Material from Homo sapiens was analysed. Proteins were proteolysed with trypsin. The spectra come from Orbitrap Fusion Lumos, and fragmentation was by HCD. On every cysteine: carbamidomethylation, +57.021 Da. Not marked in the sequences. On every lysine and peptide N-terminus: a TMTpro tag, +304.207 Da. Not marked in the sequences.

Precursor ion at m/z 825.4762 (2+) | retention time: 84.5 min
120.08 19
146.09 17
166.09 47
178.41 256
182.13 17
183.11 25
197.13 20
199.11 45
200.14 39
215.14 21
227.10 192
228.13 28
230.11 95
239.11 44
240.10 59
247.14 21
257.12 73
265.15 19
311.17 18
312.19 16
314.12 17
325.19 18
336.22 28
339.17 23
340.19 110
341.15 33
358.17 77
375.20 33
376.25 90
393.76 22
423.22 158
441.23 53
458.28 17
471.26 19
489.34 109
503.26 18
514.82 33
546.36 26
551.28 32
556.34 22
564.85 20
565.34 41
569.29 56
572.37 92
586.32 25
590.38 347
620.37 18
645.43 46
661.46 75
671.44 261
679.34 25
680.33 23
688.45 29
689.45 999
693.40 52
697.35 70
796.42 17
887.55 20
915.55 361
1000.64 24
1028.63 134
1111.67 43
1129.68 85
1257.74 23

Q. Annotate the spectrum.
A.
166.09  y_1 +F
265.15  y_2 +V
376.25  b_1 +A
489.34  b_2 +L
590.38  b_3 +T
689.45  b_4 +V
915.55  b_6 +PE
1028.63  b_7 +L
1129.68  b_8 +T
1257.74  b_9 +Q
375.20  y_3-H2O
503.26  y_4-H2O
572.37  b_3-H2O
671.44  b_4-H2O
1111.67  b_8-H2O
661.46  a_4
887.55  a_6
1000.64  a_7
197.13  VP internal
199.11  PE-CO internal
200.14  QV-CO internal
215.14  LT internal
227.10  PE internal
228.13  QV internal
230.11  TQ internal
257.12  QQ internal
340.19  PEL internal
358.17  TQQ internal
441.23  PELT internal
471.26  LTQQ internal
569.29  PELTQ internal
697.35  PELTQQ internal
120.08  immonium F

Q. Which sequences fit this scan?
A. ALTVPELTQQVF
Estimated confidence: high, 99%

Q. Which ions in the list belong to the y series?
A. y1 and y2.